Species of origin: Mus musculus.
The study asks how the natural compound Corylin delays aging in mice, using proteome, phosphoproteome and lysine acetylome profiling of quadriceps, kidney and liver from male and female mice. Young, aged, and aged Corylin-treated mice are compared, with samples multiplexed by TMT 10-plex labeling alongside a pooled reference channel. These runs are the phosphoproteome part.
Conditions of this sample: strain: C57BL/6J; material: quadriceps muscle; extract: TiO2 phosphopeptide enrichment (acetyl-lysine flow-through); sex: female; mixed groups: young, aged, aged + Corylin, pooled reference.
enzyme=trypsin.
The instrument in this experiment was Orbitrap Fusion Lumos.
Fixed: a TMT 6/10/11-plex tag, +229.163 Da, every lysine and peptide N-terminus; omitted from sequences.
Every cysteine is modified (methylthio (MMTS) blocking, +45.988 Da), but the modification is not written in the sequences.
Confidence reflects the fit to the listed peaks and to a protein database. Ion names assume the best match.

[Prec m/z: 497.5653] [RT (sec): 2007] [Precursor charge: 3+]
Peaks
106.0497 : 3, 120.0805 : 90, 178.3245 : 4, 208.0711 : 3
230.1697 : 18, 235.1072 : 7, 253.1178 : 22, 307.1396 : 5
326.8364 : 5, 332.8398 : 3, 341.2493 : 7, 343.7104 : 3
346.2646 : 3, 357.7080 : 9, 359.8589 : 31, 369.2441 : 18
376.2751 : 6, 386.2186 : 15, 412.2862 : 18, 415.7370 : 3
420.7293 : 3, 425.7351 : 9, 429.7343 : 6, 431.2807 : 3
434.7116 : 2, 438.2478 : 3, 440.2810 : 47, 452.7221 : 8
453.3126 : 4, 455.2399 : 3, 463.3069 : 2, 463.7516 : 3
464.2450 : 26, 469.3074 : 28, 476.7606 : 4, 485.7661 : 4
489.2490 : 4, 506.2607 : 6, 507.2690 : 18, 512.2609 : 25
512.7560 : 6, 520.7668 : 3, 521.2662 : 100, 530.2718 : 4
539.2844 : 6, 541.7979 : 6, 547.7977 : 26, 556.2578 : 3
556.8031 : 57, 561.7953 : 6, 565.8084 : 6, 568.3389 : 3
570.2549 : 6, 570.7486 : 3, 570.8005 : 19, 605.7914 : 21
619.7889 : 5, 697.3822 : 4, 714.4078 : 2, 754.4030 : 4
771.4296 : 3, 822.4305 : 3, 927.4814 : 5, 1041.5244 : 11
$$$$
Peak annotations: 106.0497 = y1 +S, 253.1178 = y2 +F, 714.4078 = b5, 357.7080 = b5(2+), 771.4296 = b6 +G, 386.2186 = b6(2+), 570.2549 = b9(2+) +S[Phospho]SN, 619.7889 = b10(2+) +V, 235.1072 = y2-H2O, 440.2810 = b2-NH3, 568.3389 = b4-NH3, 697.3822 = b5-NH3, 754.4030 = b6-NH3, 420.7293 = b7-H3PO4(2+), 927.4814 = b8-H3PO4, 464.2450 = b8-H3PO4(2+), 1041.5244 = b9-H3PO4, 521.2662 = b9-H3PO4(2+), 570.8005 = b10-H3PO4(2+), 120.0805 = immonium F, 230.1697 = intact tag
Best candidate: RAGAEGS[Phospho]SNVFS [55%]; else RAGAEGSS[Phospho]NVFS [45%]
Protein: Myosin regulatory light chain 11 (Myl11, P97457)
Location: 9-20
Taxon: Mus musculus
Neutral mass: 1489.674 Da